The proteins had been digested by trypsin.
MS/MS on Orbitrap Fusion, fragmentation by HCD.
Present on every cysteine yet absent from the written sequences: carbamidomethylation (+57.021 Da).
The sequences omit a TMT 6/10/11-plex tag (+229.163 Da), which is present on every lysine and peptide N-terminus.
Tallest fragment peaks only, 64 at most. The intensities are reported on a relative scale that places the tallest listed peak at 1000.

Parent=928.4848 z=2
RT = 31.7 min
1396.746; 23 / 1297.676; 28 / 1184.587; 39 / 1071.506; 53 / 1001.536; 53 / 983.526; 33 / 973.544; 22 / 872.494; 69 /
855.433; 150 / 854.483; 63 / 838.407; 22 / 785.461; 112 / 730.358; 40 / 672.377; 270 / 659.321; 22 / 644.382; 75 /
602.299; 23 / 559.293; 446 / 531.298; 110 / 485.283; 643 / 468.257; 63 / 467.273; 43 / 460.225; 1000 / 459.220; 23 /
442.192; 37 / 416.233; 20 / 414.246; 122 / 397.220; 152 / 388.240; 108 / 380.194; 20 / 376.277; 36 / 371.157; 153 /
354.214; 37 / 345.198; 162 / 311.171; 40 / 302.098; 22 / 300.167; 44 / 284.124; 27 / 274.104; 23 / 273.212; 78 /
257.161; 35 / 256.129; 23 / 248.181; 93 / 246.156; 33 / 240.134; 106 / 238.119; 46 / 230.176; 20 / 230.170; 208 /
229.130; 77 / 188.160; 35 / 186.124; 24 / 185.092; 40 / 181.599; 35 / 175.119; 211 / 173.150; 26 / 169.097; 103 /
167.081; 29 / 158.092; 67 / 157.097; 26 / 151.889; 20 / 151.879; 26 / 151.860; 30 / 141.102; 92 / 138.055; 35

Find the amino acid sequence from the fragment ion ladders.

For the precursor at m/z 928.4848 in charge state 2+, the neutral mass is 1854.955 Da.

y series, read from the C-terminus, beginning at water plus a proton (19.018):
y1 175.119: +156.101 = R
y2 246.156: +71.037 = A
y4 414.246: +168.090 = a gap consistent with A + P
y5 485.283: +71.037 = A
y ion 855.433: +370.150 = a gap (residues unknown)
y ion 1071.506: +216.073 = a gap consistent with D + T, or E + S
y ion 1184.587: +113.081 = L/I
y ion 1297.676: +113.089 = L/I
y ion 1396.746: +99.070 = V
Gap from the last y ion to MH+: 459.22 = perhaps D + D, after taking off the terminal +229.16

b series, reading in from the N-terminus, initial value a proton (1.007):
b1 345.198: +344.191 = D with the terminal +229.16
b2 460.225: +115.027 = D
b3 559.293: +99.068 = V
b4 672.377: +113.084 = L/I
b5 785.461: +113.084 = L/I
b6 872.494: +87.033 = S
b7 1001.536: +129.042 = E

What the steps support is DDVLLSE[gap 370.150]A[gap 168.090]AR; they leave the rest open. L stands for leucine or isoleucine, which have the same mass.

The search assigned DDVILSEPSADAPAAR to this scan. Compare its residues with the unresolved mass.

The gap of 370.150 is PSAD, calculated 370.149.
The gap of 168.090 is PA, calculated 168.090.
The whole peptide comes to 1854.953 Da, against 1854.955 measured.

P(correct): 0.99
What each peak is: AP-28 internal = 141.102; PS-28 internal = 157.097; y1-17 = 158.092; PS-18 internal = 167.081; AP internal = 169.097; y1 = 175.119; PS internal = 185.092; y2-17 = 229.130; tag ion = 230.170; PSA-18 internal = 238.119; APA internal = 240.134; y2 = 246.156; PSA internal = 256.129; SAD internal = 274.104; DAP internal = 284.124; y3-17 = 300.167; APAA internal = 311.171; b1 = 345.198; PSAD internal = 371.157; y4-17 = 397.220; y4 = 414.246; PSADA internal = 442.192; b2 = 460.225; y5-17 = 468.257; y5 = 485.283; a3 = 531.298; b3 = 559.293; a4 = 644.382; b4 = 672.377; b5 = 785.461; y9-17 = 838.407; b6-18 = 854.483; y9 = 855.433; b6 = 872.494; a7 = 973.544; b7-18 = 983.526; b7 = 1001.536; y11 = 1071.506; y12 = 1184.587; y13 = 1297.676; y14 = 1396.746